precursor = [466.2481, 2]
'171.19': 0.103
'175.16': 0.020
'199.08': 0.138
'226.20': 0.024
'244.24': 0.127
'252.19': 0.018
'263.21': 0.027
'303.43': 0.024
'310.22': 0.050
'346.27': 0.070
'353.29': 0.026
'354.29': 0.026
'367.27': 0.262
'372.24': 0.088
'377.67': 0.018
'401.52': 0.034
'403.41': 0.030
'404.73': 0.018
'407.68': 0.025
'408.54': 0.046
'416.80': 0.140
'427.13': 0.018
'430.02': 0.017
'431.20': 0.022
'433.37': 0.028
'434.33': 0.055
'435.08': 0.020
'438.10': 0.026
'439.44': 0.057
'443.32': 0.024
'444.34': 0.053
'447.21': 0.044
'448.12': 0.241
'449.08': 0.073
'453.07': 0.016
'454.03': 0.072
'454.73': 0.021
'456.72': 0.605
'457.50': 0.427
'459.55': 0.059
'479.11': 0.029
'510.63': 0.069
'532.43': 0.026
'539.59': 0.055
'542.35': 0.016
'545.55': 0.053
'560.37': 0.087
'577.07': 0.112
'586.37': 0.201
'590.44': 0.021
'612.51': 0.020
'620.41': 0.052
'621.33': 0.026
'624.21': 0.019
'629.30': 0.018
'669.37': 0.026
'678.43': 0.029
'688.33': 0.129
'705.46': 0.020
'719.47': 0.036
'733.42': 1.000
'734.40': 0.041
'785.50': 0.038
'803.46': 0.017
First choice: VVM[+15.9949]DVQPK (confidence 99%)
Mass error: -3.0 ppm | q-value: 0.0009 | Stretches of unproven order: D4-V5
Ion assignments:
733.42	y6
367.27	y6^2
586.37	y5
416.80	y7^2
199.08	b2
688.33	b6
244.24	y2
171.19	a2
372.24	y3
560.37	b5
346.27	b3
734.40	y6+i
785.50	b7
354.29	y3-18
443.32	b4-18
226.20	y2-18
542.35	b5-18

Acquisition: The analysed material came from Magallana gigas. Proteolysis: trypsin. Which fragmentation method? CID. The fragment scans are low resolution (about ±0.5 m/z).